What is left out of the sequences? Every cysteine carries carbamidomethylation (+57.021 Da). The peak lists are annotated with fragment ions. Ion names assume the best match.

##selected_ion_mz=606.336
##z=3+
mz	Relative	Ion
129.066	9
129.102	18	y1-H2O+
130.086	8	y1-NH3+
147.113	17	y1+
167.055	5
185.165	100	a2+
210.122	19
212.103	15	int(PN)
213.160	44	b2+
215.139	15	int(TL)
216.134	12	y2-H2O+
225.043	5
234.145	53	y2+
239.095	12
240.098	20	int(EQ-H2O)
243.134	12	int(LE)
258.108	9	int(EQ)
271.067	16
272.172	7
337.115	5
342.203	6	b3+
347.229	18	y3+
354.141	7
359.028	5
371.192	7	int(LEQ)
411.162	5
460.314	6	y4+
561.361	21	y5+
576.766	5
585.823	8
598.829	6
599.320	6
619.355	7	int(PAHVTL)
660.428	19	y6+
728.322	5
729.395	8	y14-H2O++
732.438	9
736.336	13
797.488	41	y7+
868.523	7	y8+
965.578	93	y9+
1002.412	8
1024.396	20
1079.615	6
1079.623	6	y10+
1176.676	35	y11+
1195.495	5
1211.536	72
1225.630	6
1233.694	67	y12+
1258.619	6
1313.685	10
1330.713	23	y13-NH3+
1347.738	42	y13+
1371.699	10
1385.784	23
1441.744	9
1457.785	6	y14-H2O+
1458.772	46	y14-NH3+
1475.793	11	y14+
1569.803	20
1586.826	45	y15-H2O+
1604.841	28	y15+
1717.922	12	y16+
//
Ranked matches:
1. VLEQNGPNPAHVTLISK (high, 99%)
Mods: none | Chemical formula: C80H133N23O25 | Monoisotopic mass: 1815.9843 Da | Explained intensity: 72% | Backbone bonds with an ion: 16 of 16 | Protein: Phosphate/phosphite/phosphonate ABC transporter, periplasmic binding protein (NCAV_0018, A0A2K5ANJ4) | Taxon: Candidatus Nitrosocaldus | Neutral mass: 1815.986 Da | Order not fixed by the main ion series: none

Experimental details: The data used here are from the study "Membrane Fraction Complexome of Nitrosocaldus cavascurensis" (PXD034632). In terms of species, the sample is from Candidatus Nitrosocaldus cavascurensis. Conditions of this sample: material: cell membrane fraction; medium: freshwater medium with 1 mM ammonium chloride and 1 mM pyruvate; setting: bioreactor batch culture at 68 °C, pH 7.0; extract: n-dodecyl-beta-D-maltoside solubilized membrane proteins, blue-native PAGE gel bands. For digestion, trypsin was used. Recorded on Q Exactive HF. The software merged each recognised isotope cluster into one peak at charge 1.